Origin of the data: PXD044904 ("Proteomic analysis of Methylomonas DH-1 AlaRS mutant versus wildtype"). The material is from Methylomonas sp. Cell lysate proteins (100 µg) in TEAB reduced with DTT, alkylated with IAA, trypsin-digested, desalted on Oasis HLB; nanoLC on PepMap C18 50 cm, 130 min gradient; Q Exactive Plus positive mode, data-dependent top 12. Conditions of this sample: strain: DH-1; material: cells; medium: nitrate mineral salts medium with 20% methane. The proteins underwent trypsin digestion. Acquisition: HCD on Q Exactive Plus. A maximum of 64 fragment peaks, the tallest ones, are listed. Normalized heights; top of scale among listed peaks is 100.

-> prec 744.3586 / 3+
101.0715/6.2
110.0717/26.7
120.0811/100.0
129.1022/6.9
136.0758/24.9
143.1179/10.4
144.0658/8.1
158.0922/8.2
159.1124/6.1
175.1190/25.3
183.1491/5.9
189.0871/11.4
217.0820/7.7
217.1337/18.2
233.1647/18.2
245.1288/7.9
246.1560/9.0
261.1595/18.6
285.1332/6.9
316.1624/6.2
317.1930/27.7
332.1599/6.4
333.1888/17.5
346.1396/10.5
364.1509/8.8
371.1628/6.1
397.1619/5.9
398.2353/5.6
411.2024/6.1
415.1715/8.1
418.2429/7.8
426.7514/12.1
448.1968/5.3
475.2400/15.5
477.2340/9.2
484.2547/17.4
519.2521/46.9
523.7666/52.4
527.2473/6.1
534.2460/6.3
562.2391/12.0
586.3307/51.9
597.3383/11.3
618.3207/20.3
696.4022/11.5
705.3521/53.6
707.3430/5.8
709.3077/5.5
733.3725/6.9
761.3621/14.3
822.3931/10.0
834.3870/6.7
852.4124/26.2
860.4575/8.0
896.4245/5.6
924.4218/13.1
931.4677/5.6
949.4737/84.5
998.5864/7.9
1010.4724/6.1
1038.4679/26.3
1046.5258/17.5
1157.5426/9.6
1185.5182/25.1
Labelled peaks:
175.1190 → y1
333.1888 → y3
519.2521 → y5
618.3207 → y6
705.3521 → y7
949.4737 → y9
475.2400 → y9^2+
1046.5258 → y10
523.7666 → y10^2+
217.0820 → b2
364.1509 → b3
477.2340 → b4
761.3621 → b6
924.4218 → b7
1038.4679 → b8
158.0922 → y1-NH3
316.1624 → y3-NH3
931.4677 → y9-H2O
346.1396 → b3-H2O
189.0871 → a2
896.4245 → a7
1010.4724 → a8
217.1337 → internal FP-CO
233.1647 → internal FL-CO
245.1288 → internal FP
261.1595 → internal FL
285.1332 → internal FH
332.1599 → internal PFS
415.1715 → internal HYN
448.1968 → internal FHY
562.2391 → internal FHYN
110.0717 → imm H
120.0811 → imm F
136.0758 → imm Y
Call: DTFLFHYNFPPFSVGETGR
Match probability: 0.99
Elemental formula: C106H143N25O29; Calculated mass: 2230.0484 Da; Error: +2.5 ppm; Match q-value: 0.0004; Source protein: Polyribonucleotide nucleotidyltransferase (pnp, A0A291IL37); Location: 371-389; Neutral mass: 2230.054 Da; Residues whose order the peaks leave open: D1-T2, F5-H6, P11-F12, G15-E16, T17-G18